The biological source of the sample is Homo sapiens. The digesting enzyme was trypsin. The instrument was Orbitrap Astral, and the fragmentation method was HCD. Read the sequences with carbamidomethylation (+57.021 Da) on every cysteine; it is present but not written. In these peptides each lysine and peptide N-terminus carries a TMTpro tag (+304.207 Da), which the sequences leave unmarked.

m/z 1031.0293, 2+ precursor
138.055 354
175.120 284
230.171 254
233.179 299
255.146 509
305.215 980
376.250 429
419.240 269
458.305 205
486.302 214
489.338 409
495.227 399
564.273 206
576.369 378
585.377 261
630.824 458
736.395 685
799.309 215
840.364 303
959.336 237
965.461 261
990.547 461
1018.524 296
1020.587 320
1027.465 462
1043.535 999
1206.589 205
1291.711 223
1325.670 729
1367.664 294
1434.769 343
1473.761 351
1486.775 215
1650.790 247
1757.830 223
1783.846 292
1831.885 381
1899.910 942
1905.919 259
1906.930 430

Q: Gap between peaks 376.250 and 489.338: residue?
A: Peak-to-peak difference 113.088; matches leucine or isoleucine (L/I), residue mass 113.084.

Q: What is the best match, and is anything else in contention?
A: ALSCPGQPSNCVTIPR
Probability: 99%
Other candidates: nothing close

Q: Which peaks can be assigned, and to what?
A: 175.120 y1, 255.146 y2-NH3, 305.215 whole tag, 376.250 b1, 486.302 y4, 489.338 b2, 576.369 b3, 585.377 y5, 736.395 b4, 1018.524 b7, 1043.535 y9, 1325.670 y12

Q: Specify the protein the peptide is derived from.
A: Mothers against decapentaplegic homolog 1 (SMAD1, Q15797), residues 54 to 69.